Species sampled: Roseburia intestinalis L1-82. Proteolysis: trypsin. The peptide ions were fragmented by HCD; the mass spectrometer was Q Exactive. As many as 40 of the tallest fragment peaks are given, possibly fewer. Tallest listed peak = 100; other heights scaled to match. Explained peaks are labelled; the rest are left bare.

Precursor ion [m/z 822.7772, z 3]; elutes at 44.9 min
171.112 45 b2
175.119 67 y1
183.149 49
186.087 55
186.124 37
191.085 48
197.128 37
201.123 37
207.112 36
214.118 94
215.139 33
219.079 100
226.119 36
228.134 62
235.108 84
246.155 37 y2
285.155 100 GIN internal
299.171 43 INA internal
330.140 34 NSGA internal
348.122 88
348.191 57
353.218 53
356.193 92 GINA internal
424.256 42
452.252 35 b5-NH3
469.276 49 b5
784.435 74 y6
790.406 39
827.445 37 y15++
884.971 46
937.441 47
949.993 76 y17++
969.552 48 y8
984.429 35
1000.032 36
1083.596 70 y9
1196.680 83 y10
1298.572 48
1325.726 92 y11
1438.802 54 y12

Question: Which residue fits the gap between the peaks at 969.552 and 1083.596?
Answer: Spacing 114.044 -> asparagine (N), residue mass 114.043.

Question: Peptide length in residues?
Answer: Peptide length = 23 residues.

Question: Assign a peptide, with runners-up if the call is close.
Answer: LGINAVMNSGAIELNGKYYLVAR (confidence 99%)